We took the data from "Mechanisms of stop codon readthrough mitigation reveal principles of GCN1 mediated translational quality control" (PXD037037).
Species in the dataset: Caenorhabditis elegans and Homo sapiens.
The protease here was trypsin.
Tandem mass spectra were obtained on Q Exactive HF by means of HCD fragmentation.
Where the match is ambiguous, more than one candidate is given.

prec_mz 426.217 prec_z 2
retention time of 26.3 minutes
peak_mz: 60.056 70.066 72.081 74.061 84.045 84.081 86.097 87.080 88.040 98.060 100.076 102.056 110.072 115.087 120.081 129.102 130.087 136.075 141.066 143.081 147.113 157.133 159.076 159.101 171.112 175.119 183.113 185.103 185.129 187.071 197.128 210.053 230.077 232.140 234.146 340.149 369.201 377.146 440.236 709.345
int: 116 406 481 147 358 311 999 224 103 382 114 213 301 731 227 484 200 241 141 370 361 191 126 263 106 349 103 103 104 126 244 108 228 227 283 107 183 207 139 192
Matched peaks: 147.113 [y1] | 234.146 [y2] | 709.345 [y6] | 143.081 [b2] | 129.102 [y1-H2O] | 130.087 [y1-NH3] | 115.087 [a2] | 377.146 [int. DNF] | 72.081 [immonium V] | 84.081 [immonium K-NH3] | 88.040 [immonium D] | 120.081 [immonium F]
Sequence: AADNFVSK, probable, 90%
Modifications: none
Calculated mass: 850.4185 Da
Intensity explained: 38%
Cleavages seen: 3 of 7
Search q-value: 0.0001
Protein match: Carboxylic ester hydrolase (cest-17, Q21266)
Location: 144-151
Taxon: Caenorhabditis elegans
Observed mass: 850.419 Da